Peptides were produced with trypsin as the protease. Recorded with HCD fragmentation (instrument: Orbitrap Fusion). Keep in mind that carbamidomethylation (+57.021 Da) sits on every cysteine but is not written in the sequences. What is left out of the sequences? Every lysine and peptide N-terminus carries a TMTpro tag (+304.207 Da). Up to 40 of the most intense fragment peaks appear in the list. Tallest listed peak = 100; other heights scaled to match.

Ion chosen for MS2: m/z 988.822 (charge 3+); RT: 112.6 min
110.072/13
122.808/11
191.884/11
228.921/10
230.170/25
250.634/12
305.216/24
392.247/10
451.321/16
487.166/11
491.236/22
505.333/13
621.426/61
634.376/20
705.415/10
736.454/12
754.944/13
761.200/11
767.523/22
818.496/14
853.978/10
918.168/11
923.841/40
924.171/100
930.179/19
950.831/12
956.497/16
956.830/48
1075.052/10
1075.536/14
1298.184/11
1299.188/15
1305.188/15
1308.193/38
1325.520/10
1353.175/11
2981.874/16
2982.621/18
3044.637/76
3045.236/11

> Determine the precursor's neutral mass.
Take the m/z, subtract 1.00728, multiply what remains by 3, and you get 2963.444 Da.

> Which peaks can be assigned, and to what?
- y3 +GKL, 621.426
- b1 +S, 392.247
- b2 +L, 505.333
- b3 +E, 634.376
- b4 +A, 705.415
- b5 +I, 818.496
- b8 2+ +EEK, 754.944
- b10-H3PO4 2+, 853.978
- intact tag, 305.216

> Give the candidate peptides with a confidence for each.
{"SLEAIEEKES[Phospho]S[Phospho]EENGKL": "99%"}

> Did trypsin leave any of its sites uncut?
Cleavage was missed after K8 and K16, for a total of 2.